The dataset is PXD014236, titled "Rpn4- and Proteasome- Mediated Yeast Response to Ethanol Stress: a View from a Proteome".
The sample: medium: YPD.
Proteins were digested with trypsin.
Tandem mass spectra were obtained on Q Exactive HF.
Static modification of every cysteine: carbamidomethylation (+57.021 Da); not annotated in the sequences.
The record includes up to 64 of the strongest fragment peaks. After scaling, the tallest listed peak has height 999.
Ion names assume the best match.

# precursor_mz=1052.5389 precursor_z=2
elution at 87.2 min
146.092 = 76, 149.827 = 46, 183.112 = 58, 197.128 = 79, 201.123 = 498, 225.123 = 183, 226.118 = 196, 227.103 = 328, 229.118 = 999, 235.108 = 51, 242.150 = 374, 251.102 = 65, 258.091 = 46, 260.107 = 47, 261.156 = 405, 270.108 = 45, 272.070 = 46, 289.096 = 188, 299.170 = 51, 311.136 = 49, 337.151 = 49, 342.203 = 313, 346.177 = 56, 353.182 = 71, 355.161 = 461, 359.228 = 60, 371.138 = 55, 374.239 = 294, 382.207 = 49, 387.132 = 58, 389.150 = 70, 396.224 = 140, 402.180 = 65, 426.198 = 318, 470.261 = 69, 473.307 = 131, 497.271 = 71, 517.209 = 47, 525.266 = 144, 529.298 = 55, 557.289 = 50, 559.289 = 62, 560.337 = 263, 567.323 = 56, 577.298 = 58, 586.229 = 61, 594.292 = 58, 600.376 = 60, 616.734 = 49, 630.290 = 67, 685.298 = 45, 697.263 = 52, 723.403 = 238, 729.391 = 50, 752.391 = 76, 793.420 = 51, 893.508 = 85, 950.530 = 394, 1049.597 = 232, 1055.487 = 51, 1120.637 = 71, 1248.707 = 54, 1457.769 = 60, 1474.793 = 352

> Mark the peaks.
y2 (261.156) | y3 (374.239) | y4 (473.307) | y5 (560.337) | y6 (723.403) | y8 (893.508) | y9 (950.530) | y10 (1049.597) | y11 (1120.637) | y14 (1474.793) | b2 (229.118) | b3 (342.203) | b4 (470.261) | b5 (630.290) | b9 (1055.487) | y14-NH3 (1457.769) | y14-NH3^2 (729.391) | a2 (201.123) | int. PE (227.103) | int. IQ (242.150) | int. YS (251.102) | int. CP (258.091) | int. QC (289.096) | int. QAV (299.170) | int. PEQ-H2O (337.151) | int. PEQ (355.161) | int. CPE (387.132) | int. IQC (402.180) | int. PEQA (426.198) | int. PEQAV (525.266)

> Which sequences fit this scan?
VEIQCPEQAVGGIYSVLNK
Confidence: 99%

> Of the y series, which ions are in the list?
y2, y3, y4, y5, y6, y8, y9, y10, y11 and y14.

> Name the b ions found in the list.
b2, b3, b4, b5 and b9.

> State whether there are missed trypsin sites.
No site was missed.

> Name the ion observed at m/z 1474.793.
Peak m/z 1474.793 -> y14: the last 14 residues (PEQAVGGIYSVLNK), charge 1+.